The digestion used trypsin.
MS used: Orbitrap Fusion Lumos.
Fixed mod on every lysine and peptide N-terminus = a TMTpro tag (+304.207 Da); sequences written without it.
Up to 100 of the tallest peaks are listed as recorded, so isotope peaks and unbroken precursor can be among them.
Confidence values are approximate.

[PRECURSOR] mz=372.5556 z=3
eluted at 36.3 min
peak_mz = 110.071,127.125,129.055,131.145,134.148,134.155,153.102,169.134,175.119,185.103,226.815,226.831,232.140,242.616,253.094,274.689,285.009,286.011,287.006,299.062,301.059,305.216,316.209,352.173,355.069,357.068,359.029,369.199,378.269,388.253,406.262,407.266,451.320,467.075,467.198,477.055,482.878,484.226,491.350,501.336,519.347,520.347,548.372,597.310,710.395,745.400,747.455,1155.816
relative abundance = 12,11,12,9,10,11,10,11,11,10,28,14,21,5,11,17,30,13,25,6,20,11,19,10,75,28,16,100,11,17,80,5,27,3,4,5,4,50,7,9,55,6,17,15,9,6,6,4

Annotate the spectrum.
175.119 is y1, 232.140 is y2, 369.199 is y3, 185.103 is y3 2+, 484.226 is y4, 242.616 is y4 2+, 597.310 is y5, 710.395 is y6, 406.262 is b1, 519.347 is b2, 747.455 is b4, 352.173 is y3-NH3, 467.198 is y4-NH3, 501.336 is b2-H2O, 378.269 is a1, 491.350 is a2, 253.094 is internal N[+0.9840]H, 110.071 is Imm-H, 305.216 is intact tag, 127.125 is tag reporter, 131.145 is tag reporter, 134.148 is tag reporter, 134.155 is tag reporter, 407.266 is b1 iso1, 520.347 is b2 iso1

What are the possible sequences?
1. TLIN[+0.9840]HGR, 99%

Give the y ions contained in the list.
y1, y2, y3, y4, y5 and y6.

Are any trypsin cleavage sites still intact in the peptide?
Missed sites: 0.